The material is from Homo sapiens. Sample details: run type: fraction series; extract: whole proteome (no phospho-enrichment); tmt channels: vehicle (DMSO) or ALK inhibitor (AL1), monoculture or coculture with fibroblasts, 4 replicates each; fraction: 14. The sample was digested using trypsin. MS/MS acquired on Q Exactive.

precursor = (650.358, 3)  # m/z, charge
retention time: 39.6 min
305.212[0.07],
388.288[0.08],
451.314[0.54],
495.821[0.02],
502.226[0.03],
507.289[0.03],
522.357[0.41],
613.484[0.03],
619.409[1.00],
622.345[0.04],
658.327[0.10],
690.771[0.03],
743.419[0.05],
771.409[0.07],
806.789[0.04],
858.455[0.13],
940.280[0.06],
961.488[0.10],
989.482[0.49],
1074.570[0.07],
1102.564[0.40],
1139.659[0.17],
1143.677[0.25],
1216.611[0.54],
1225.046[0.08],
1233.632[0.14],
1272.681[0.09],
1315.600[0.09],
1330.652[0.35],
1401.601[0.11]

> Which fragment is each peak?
[(522.357, "y2"), (619.409, "y3"), (502.226, "b5"), (658.327, "b6"), (771.409, "b7"), (989.482, "b9"), (1102.564, "b10"), (1216.611, "b11"), (1330.652, "b12"), (743.419, "a7"), (961.488, "a9"), (1074.570, "a10"), (305.212, "whole tag")]

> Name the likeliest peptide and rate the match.
SSNNVRISMINNPAK(tmtpro)
Match confidence: confident
Close rivals: nothing close